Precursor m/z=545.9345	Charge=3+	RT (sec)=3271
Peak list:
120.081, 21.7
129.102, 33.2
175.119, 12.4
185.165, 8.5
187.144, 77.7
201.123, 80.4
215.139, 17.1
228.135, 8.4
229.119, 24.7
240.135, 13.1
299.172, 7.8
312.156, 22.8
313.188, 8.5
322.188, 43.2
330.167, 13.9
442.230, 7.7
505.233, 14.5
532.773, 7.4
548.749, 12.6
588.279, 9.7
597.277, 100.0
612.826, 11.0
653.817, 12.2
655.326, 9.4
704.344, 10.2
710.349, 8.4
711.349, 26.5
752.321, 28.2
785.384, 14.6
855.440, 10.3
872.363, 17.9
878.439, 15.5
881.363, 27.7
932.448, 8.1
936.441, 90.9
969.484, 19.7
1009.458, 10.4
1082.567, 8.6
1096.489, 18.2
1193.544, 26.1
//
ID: DITLPSKEGEEDFR [0.99]
Calculated mass: 1634.7788 Da | Mass error: +1.8 ppm | Intensity explained: 64% | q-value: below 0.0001 | Protein match: RecQ-mediated genome instability protein 1 (TGME49_220260, S8F5M1) | Position in protein: 99-112 | Organism: Toxoplasma gondii
Labelled peaks: 120.081 (Imm-F), 175.119 (y1), 187.144 (IT-CO internal), 201.123 (a2), 215.139 (IT internal), 229.119 (b2), 312.156 (b3-H2O), 313.188 (PSK internal), 322.188 (y2), 330.167 (b3), 442.230 (PSKE internal), 505.233 (y8++), 548.749 (y9++), 597.277 (y10++), 653.817 (y11++), 704.344 (y12++), 752.321 (y6), 881.363 (y7), 1009.458 (y8), 1096.489 (y9), 1193.544 (y10)

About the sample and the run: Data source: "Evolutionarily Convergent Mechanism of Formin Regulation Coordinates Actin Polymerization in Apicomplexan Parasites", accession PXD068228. Source organism: Toxoplasma gondii ME49. Recorded for this sample: strain: ME49; extract: in-gel tryptic digest. Cleaved with trypsin. Instrument = Orbitrap Eclipse.